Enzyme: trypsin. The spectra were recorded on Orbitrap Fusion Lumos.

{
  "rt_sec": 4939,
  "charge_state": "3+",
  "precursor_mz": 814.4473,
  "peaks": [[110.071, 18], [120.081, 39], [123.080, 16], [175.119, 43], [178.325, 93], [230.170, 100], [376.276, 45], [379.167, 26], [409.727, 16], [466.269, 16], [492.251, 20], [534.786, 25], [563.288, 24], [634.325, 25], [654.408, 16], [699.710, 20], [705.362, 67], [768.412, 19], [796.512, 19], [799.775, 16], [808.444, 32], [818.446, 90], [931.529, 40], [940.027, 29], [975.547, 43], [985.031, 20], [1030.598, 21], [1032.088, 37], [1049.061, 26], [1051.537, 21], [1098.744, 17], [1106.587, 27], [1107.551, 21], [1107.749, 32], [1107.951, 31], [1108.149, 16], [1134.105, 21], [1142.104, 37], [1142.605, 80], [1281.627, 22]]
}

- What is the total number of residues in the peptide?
  21 residues long.

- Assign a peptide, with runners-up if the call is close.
  [TMT6plex]-C[Methylthio]LAAALIVLTESGRSAHQVAR - 0.99

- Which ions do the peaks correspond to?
  110.071: imm(H) | 175.119: y1 | 230.170: whole tag | 379.167: b1 | 492.251: b2 | 534.786: y10^2 | 563.288: b3 | 634.325: b4 | 705.362: b5 | 768.412: y7 | 808.444: prec-18^3 | 818.446: b6 | 931.529: b7 | 940.027: y18^2 | 975.547: y19^2 | 985.031: b17^2 | 1030.598: b8 | 1032.088: y20^2 | 1049.061: b18^2 | 1051.537: y10-17 | 1134.105: b20^2 | 1281.627: y12-17